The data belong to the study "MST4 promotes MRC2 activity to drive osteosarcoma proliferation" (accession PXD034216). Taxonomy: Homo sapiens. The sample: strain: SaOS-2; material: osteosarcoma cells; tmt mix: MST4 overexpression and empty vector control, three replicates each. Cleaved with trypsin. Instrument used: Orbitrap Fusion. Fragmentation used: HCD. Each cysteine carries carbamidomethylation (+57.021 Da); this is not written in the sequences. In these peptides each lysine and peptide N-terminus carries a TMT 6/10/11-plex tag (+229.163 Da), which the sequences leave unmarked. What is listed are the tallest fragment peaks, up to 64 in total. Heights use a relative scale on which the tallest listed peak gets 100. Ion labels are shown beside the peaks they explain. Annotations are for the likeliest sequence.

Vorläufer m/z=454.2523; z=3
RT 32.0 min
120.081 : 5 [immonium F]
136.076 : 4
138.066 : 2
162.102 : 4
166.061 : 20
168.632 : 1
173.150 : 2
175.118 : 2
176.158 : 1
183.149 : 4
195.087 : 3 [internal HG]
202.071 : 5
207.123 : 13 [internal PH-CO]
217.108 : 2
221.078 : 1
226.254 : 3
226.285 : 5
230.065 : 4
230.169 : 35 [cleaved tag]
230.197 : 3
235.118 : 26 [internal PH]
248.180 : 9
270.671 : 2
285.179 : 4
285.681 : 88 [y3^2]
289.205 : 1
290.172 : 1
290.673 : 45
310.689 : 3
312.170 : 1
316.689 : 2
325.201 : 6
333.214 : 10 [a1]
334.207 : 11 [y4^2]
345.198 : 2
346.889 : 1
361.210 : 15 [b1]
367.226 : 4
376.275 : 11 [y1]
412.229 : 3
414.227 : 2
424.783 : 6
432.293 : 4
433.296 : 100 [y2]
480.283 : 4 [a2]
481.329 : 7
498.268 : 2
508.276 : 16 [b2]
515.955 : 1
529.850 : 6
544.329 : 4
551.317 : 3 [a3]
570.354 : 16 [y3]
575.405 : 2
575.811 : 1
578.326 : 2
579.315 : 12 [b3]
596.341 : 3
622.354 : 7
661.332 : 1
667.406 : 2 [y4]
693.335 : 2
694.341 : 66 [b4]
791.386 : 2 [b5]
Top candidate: MFADPHGK (99%)
Modified residues: only the fixed ones | Chemical formula: C56[13C]8H99N13[15N]2O15S | Theoretical neutral mass: 1359.7375 Da | Precursor error: -1.8 ppm | Cleavages seen: 7 of 7 | Protein: CLIP-associating protein 2 (CLASP2, O75122) | Protein positions: 702-709 | Order not shown by the fragments: none